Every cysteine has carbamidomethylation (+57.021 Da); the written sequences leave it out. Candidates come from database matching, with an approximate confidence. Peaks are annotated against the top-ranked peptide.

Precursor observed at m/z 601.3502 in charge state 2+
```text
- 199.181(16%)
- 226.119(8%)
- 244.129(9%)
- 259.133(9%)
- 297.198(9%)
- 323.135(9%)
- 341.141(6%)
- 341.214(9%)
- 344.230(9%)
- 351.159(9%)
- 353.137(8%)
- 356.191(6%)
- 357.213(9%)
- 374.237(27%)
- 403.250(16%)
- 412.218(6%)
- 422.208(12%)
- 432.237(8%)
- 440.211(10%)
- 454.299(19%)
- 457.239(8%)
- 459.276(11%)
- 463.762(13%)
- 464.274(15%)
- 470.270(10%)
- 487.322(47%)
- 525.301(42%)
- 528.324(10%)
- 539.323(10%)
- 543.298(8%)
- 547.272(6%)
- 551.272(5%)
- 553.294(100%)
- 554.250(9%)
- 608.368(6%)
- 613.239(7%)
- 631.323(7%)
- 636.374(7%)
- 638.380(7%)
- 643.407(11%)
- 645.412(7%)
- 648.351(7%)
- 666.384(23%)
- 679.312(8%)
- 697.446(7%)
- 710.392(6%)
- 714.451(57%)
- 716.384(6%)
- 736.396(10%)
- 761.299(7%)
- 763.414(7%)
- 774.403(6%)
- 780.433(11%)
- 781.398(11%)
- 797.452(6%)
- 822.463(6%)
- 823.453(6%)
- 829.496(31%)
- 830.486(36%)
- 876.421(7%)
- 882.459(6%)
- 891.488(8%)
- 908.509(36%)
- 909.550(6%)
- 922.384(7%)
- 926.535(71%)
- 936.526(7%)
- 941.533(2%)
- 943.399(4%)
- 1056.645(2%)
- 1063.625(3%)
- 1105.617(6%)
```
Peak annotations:
ion	m/z
int PDAGVL	553.29
y9	926.54
y7	714.45
y4	487.32
y9-H2O	908.51
y3	374.24
y9++	463.76
y6	643.41
int PDAGV	440.21
y3-NH3	357.21
y2-NH3	244.13
int LLN	341.21
int KPDA	412.22
b3-NH3	356.19
int PDAG	341.14
b9	941.53
Putative peptide: FKPDAGVLLNK (0.99)
Modifications: none
Formula: C56H92N14O15
Precursor mass error: -0.7 ppm
Bond coverage: 6 of 10
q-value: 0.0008
Protein match: A disintegrin and metallopeptidase domain 6B (Adam6b, Q6IMH7)
Location: 298-308
Protein's organism: Mus musculus
Measured neutral mass: 1200.686 Da
Residues whose order the peaks leave open: F1-K2, P3-D4, G6-V7, N10-K11

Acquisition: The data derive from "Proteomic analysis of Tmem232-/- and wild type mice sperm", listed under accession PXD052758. Species sampled: Mus musculus. Protease: trypsin. The data come from timsTOF Pro. The peak lists were processed by MaxQuant, which moves fragments of known charge to their 1+ m/z.